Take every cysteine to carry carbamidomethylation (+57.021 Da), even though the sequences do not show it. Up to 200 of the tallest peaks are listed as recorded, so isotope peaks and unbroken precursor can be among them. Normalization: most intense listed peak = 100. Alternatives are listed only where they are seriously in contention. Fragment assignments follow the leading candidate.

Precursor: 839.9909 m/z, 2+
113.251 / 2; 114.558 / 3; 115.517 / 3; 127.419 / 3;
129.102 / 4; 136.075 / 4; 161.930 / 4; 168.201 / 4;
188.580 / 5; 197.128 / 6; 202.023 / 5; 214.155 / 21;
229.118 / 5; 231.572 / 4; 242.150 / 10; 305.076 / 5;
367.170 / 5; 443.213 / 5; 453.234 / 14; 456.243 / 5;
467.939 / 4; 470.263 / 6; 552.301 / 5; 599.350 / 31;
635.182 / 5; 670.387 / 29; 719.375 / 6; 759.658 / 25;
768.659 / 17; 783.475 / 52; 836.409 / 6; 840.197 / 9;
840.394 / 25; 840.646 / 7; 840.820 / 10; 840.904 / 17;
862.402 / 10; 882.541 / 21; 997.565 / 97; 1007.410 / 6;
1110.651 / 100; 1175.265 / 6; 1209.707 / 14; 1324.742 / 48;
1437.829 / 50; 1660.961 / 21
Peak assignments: y12+ 1437.829, b2+ 242.150, b9+ 1110.651, a2+ 214.155
Candidate: QLQLNRFLPPTPVR
Reliability: 60%
Precursor neutral mass: 1677.967 Da

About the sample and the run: The protease used was trypsin. These spectra were measured on Orbitrap Fusion Lumos. The software merged each recognised isotope cluster into one peak at charge 1.